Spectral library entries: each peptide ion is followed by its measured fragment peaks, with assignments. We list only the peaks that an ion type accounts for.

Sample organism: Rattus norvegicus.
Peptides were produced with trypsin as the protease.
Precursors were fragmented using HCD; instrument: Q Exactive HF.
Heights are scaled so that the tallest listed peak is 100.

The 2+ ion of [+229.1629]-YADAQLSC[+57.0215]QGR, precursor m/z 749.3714
101.071 7 Q immonium
112.087 9 R-NH3 immonium
133.043 9 C(cam) immonium
158.093 12 y1-NH3
175.120 25 y1
230.171 84 tag ion
343.174 7 y3-NH3
365.236 16 a1
393.235 36 b1
464.274 18 b2
579.299 100 b3
607.262 9 y5
650.332 16 b4
720.358 15 y6
740.366 18 precursor-H2O^2+
740.866 27 precursor-NH3^2+
778.399 37 b5
848.409 9 y7
891.481 25 b6
919.442 96 y8
978.514 13 b7
1034.468 16 y9
1105.511 29 y10
Certainty: very strong

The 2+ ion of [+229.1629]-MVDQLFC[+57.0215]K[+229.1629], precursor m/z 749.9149
101.072 7 Q immonium
120.081 20 F immonium
230.171 100 tag ion
333.216 14 a1
361.211 29 b1
376.277 55 y1
460.280 13 b2
536.310 21 y2
575.307 61 b3
683.380 26 y3
703.365 20 b4
740.906 7 precursor-H2O^2+
741.406 11 precursor-NH3^2+
796.465 11 y4
816.454 22 b5
907.499 8 y5-NH3
924.518 33 y5
963.515 14 b6
1039.553 18 y6
1138.614 19 y7
Certainty: very strong